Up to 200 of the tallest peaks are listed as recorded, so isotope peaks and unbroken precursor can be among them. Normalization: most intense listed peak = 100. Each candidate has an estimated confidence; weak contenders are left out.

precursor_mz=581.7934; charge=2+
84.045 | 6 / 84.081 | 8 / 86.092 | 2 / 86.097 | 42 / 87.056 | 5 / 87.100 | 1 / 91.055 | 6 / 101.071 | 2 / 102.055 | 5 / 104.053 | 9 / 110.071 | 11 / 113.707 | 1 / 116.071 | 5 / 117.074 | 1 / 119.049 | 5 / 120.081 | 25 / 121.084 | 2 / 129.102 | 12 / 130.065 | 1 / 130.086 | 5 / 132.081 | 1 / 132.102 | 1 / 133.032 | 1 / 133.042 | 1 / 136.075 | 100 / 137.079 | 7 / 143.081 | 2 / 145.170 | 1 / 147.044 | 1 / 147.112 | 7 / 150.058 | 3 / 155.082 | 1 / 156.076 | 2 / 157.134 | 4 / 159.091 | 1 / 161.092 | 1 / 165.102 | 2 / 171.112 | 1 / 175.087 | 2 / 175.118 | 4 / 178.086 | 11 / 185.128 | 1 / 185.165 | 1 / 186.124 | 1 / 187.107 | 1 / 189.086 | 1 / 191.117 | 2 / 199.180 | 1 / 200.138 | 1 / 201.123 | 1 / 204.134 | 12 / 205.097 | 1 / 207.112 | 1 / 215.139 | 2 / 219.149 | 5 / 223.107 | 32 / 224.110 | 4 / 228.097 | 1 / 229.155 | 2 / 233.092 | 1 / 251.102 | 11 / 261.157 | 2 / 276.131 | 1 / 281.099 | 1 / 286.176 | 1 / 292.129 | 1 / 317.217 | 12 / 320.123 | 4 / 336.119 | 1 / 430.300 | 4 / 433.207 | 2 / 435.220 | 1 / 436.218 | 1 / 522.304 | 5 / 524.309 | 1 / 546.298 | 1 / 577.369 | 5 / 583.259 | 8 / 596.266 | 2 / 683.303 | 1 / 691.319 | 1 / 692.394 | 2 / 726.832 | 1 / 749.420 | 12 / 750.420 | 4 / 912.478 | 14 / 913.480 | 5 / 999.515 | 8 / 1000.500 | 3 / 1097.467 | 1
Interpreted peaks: 147.112: y1 +K, 204.134: y2 +G, 317.217: y3 +L, 430.300: y4 +L, 577.369: y5 +F, 692.394: y6 +D, 749.420: y7 +G, 912.478: y8 +Y, 999.515: y9 +S, 251.102: b2 +YS, 129.102: y1-H2O, 130.086: y1-NH3, 186.124: y2-H2O, 187.107: y2-NH3, 233.092: b2-H2O, 223.107: a2, 171.112: int(LG), 261.157: int(FL), 320.123: int(GDF), 336.119: int(YGD), 433.207: int(GDFL), 84.081: imm(K-NH3), 86.097: imm(L/I), 120.081: imm(F), 136.075: imm(Y), 87.100: imm(L/I) isotope, 121.084: imm(F) isotope, 137.079: imm(Y) isotope, 224.110: a2 isotope, 750.420: y7 isotope, 913.480: y8 isotope
Sequences that fit:
1. YSYGDFLLGK	very strong, 99%
Chemical formula: C56H79N11O16 | Error: +1.4 ppm | Share of listed intensity explained: 70% | Protein: 28S rRNA (cytosine(4447)-C(5))-methyltransferase (NOP2, P46087) | Residues: 278-287 | Neutral mass: 1161.572 Da | Order taken from the database: none

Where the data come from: Sample origin: Homo sapiens. The sample: strain: K562; treatment: none (nuclear proteome); extract: nuclear extract, FASP digest; method: label-free, SAX fractionation; fraction: SAX pH 4. The fragments were produced by HCD.